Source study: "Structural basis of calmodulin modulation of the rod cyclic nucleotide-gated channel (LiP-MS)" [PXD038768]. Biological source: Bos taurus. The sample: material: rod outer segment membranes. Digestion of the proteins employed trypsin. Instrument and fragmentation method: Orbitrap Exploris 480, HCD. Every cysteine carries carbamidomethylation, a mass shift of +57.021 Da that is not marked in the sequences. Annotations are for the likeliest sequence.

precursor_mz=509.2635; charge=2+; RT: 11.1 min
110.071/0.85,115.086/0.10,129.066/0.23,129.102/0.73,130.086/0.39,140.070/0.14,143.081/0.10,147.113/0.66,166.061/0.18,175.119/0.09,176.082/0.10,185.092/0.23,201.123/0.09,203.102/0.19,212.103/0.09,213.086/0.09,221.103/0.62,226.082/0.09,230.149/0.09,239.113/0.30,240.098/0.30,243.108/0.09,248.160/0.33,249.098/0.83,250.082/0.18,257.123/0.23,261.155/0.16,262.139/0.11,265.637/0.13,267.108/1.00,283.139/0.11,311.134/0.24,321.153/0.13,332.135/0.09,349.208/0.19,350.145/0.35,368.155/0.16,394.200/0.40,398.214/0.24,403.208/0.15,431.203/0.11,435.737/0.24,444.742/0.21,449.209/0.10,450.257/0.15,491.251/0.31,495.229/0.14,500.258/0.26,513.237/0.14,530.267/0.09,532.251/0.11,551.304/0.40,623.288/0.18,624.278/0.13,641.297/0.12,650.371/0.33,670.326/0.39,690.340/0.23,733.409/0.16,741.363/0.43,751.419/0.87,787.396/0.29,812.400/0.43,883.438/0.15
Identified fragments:
y1 +K	147.113
y2 +T	248.160
y3 +T	349.208
y4 +T	450.257
y5 +T	551.304
y6 +V	650.371
y7 +T	751.419
y8^2 +H	444.742
b2 +EH	267.108
b3 +T	368.155
y1-18	129.102
y1-17	130.086
y2-18	230.149
y7-18	733.409
y8-18^2	435.737
b2-18	249.098
b3-18	350.145
b4-18	449.209
a2	239.113
prec-18^2	500.258
int. TT-18	185.092
int. TV	201.123
int. TT	203.102
immonium H	110.071
Peptide candidates:
- EHTVTTTTK (very high, 99%)
Modifications: none | Formula: C42H72N12O17 | Error: -1.4 ppm | Matched intensity: 54% | Cleavages seen: 8 of 8 | Neutral mass: 1016.512 Da | Order taken from the database: none